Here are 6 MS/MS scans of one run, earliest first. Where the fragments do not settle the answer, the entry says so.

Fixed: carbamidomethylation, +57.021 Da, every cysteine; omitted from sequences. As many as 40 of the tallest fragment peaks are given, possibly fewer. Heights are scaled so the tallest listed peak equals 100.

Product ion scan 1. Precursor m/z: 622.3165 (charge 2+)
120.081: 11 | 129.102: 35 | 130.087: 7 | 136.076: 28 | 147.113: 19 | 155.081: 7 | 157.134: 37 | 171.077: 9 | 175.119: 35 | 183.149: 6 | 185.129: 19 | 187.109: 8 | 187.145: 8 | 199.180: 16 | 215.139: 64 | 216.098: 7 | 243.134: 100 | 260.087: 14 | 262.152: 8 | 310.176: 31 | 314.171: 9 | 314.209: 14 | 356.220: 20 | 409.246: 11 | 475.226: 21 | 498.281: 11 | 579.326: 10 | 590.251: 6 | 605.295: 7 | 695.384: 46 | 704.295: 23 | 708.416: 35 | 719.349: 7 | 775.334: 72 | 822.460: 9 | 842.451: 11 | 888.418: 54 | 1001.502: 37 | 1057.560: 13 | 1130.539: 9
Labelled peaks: 175.119: y1, 475.226: y4, 590.251: y5, 704.295: y6, 775.334: y7, 888.418: y8, 1001.502: y9, 1130.539: y10, 243.134: b2, 356.220: b3, 215.139: a2, 157.134: IA-28 internal, 185.129: IA internal
First choice: IEIIANDQGN(deam)R (confidence 0.80) or IEIIANDQ(deam)GNR (confidence 0.20)

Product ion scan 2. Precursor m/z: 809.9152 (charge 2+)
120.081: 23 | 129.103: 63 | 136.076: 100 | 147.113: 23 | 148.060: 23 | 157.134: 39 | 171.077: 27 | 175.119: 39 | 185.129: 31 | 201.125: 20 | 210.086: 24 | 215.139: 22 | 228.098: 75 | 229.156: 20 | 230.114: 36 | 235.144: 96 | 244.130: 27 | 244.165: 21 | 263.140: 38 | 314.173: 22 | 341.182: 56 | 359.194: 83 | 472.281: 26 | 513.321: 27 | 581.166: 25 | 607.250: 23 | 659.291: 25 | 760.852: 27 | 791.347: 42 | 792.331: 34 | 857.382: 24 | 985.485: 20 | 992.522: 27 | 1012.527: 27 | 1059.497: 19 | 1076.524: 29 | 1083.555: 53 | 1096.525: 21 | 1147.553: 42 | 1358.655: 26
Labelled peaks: 175.119: y1, 513.321: y5, 1076.524: y10, 1147.553: y11, 359.194: b3, 472.281: b4, 1012.527: y10-64, 1059.497: y10-17, 1083.555: y11-64, 228.098: b2-18, 341.182: b3-18
First choice: (carb)-TTLIANTSNM(ox)PVAAR (confidence 0.40)

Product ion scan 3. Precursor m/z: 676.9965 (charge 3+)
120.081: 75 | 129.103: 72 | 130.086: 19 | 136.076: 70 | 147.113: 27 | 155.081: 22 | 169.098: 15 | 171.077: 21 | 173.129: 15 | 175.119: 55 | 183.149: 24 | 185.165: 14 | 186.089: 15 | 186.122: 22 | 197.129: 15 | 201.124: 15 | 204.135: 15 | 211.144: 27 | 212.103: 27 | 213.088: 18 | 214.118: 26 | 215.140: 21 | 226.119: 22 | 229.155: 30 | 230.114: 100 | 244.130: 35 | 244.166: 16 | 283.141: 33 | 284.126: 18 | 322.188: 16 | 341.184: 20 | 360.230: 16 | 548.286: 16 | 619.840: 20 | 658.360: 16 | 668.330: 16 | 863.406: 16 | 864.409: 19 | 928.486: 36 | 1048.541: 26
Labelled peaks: none
First choice: no peptide assigned

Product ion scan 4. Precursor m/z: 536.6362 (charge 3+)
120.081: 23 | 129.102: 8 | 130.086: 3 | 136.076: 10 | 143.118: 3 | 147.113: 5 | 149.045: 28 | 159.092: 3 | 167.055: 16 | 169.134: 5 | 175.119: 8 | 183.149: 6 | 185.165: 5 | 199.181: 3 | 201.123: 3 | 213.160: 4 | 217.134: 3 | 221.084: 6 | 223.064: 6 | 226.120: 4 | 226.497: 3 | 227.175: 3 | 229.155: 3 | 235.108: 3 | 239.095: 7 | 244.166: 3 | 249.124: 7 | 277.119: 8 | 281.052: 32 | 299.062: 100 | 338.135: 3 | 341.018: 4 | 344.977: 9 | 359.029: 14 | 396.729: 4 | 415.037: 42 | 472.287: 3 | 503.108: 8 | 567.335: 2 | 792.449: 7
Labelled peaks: 175.119: y1, 567.335: y5, 792.449: y7, 396.729: y7^2, 277.119: b2, 249.124: a2, 120.081: imm(F)
First choice: FEVILVDPQHAAIR (confidence 0.40)

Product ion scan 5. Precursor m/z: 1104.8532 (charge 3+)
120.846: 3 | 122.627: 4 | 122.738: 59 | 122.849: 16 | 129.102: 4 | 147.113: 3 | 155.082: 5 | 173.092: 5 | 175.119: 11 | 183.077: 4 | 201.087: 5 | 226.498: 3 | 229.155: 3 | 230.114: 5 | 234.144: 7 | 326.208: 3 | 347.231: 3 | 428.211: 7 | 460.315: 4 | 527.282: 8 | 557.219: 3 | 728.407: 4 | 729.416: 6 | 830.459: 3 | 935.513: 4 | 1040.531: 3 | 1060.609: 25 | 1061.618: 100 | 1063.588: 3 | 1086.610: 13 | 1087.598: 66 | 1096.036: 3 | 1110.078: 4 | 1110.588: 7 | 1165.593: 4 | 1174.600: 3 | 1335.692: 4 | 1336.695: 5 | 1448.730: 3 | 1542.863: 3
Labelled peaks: 147.113: y1, 234.144: y2, 347.231: y3, 460.315: y4, 935.513: y9, 1063.588: y11, 1335.692: y15, 1110.078: y23^2, 201.087: b2, 129.102: y1-18, 1165.593: y24-17^2, 183.077: b2-18, 173.092: a2, 1110.588: y23^2 iso1, 1336.695: y15 iso1
First choice: EAESCDCLQGFQITHSLGGGTGAGM(ox)GTLLISK selected as M+1 (confidence 0.85)
Bonds covered: 9 of 31

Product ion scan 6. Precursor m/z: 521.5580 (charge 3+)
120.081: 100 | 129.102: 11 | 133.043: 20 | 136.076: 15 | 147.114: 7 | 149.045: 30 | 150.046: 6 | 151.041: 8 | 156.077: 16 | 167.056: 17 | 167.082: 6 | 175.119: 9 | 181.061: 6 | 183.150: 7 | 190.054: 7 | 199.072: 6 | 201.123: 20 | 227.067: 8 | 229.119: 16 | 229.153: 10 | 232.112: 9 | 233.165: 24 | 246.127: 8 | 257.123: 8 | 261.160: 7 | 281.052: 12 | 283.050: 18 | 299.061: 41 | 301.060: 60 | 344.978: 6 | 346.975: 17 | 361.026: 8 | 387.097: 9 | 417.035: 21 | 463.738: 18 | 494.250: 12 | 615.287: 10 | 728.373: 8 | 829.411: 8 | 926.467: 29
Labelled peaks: 156.077: y1, 257.123: y2, 227.067: b2-18, 387.097: b3-18, 120.081: imm(F), 133.043: imm(C(cam))
First choice: EDCVEEFFHLTH (confidence 0.50)

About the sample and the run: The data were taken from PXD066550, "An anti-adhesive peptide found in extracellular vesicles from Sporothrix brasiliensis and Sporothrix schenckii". The sample was taken from Sporothrix sp. Digestion protease: trypsin. Fragmentation by HCD; spectra measured on Orbitrap Exploris 480.